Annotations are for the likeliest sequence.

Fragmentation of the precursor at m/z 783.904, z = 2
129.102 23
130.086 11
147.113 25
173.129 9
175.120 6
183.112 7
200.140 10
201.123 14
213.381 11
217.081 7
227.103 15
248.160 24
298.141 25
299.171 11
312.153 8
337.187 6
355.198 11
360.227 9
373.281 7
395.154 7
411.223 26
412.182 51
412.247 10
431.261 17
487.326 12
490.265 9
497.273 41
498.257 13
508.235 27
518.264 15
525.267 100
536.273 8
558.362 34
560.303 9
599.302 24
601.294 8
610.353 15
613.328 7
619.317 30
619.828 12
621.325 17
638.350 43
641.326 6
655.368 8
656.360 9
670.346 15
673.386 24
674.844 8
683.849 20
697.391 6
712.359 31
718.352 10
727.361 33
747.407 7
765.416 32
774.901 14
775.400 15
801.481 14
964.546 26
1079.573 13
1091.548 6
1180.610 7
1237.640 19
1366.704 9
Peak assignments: 147.113 y1, 360.227 y4, 431.261 y5, 560.303 y6, 673.386 y7, 801.481 y8, 964.546 y9, 1079.573 y10, 1180.610 y11, 1237.640 y12, 619.317 y12^2+, 683.849 y13^2+, 727.361 y14^2+, 201.123 b2, 129.102 y1-18, 130.086 y1-17, 656.360 y7-17, 674.844 y13-18^2+, 718.352 y14-18^2+, 183.112 b2-18, 312.153 b3-18, 173.129 a2, 774.901 precursor-18^2+, 775.400 precursor-18^2+ iso1
Likeliest peptide: LSEGTDYKLEAGGVK 99%
Molecular formula: C68H111N17O25
Calculated monoisotopic mass: 1565.7937 Da
Intensity explained: 34%
Cleavages seen: 12 of 14
Order taken from the database: G12-V14

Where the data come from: Biological source: Maribacter sp. MAR_2009_72. Recorded for this sample: strain: MAR_2009_72 (DSM 29384); material: cells; medium: HaHa_100V with 0.3 g/L casamino acids; treatment: galactose; dose: 2 g/L; time: harvest at OD600 0.25. The peptides result from digestion with trypsin. Data were collected with HCD fragmentation on Q Exactive HF.